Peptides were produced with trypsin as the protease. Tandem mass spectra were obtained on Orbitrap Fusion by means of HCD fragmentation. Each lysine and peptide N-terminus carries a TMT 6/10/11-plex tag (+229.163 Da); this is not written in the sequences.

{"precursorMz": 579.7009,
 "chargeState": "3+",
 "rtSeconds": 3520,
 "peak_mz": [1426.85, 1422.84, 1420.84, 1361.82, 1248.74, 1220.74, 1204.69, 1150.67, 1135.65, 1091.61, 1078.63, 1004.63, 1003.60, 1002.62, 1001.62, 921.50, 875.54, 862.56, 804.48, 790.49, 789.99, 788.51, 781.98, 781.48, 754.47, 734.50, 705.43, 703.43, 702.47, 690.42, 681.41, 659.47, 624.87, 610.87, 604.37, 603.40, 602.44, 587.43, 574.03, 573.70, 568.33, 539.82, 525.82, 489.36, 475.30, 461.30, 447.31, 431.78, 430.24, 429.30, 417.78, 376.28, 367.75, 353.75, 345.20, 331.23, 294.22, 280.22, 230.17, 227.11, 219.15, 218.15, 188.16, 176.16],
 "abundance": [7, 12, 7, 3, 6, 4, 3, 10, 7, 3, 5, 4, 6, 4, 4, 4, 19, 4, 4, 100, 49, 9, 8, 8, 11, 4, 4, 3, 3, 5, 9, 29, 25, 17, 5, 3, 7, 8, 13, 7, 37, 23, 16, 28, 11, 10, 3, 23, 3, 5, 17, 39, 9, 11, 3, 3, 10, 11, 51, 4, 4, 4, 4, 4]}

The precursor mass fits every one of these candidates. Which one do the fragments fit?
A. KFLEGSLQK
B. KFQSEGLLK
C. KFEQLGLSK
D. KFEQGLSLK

KFQSEGLLK, listed as B.

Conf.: 0.99
Fragment matches:
230.17 cleaved tag
294.22 b1^2+
367.75 b2^2+
376.28 y1
431.78 b3^2+
475.30 b4^2+
489.36 y2
539.82 b5^2+
568.33 b6^2+
573.70 p-H2O^3+
574.03 p-NH3^3+
587.43 b1
602.44 y3
624.87 b7^2+
659.47 y4
681.41 b8^2+
734.50 b2
788.51 y5
862.56 b3
875.54 y6
1003.60 y7
1078.63 b5
1135.65 b6
1150.67 y8
1220.74 a7
1248.74 b7
1361.82 b8